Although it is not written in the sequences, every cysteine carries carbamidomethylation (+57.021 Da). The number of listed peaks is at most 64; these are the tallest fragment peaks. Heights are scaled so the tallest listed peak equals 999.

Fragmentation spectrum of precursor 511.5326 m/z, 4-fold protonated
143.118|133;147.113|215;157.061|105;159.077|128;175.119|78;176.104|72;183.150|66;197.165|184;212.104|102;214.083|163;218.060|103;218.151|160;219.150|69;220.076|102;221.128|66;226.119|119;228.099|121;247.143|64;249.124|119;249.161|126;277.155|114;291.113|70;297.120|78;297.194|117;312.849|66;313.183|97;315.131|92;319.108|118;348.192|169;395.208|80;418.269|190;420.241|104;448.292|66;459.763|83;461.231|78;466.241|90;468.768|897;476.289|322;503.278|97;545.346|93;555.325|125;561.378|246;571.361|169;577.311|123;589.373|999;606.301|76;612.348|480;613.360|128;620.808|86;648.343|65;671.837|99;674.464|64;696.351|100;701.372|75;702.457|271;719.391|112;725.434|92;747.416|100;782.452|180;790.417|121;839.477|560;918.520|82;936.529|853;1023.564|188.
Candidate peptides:
1) KTFVLITGCSPGGIGHSLAK, probability 0.99
PTMs: only the fixed ones
Theoretical neutral mass: 2042.0983 Da
Precursor error: +1.5 ppm
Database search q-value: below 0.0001
Protein match: 1-acylglycerone phosphate reductase (FUG_LOCUS580733, A0A4U9EJQ2)
Residues: 5-24
Species: Gibberella zeae
Fragment matches: y1 = 147.11, y2 = 218.15, y4 = 418.27, y5 = 555.33, y6 = 612.35, y7 = 725.43, y8 = 782.45, y9 = 839.48, y9++ = 420.24, y10 = 936.53, y10++ = 468.77, y10+++ = 312.85, y11 = 1023.56, y13++ = 620.81, b4 = 476.29, b5 = 589.37, b6 = 702.46, y10-H2O = 918.52, y10-H2O++ = 459.76, y11-H2O++ = 503.28, b5-H2O = 571.36, a4 = 448.29, a5 = 561.38, a6 = 674.46, internal TG = 159.08, internal PGG = 212.10, internal GC = 218.06, internal FV-CO = 219.15, internal TF-CO = 221.13, internal FV = 247.14, internal TF = 249.12, internal TGC = 319.11, internal TFV = 348.19, internal IGHS = 395.21

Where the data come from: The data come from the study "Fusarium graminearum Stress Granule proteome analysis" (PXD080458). The sample was sourced from Fusarium graminearum. Sample details: extract: stress granule-enriched fraction. The digestion used trypsin. The mass spectrometer used for acquisition was Q Exactive.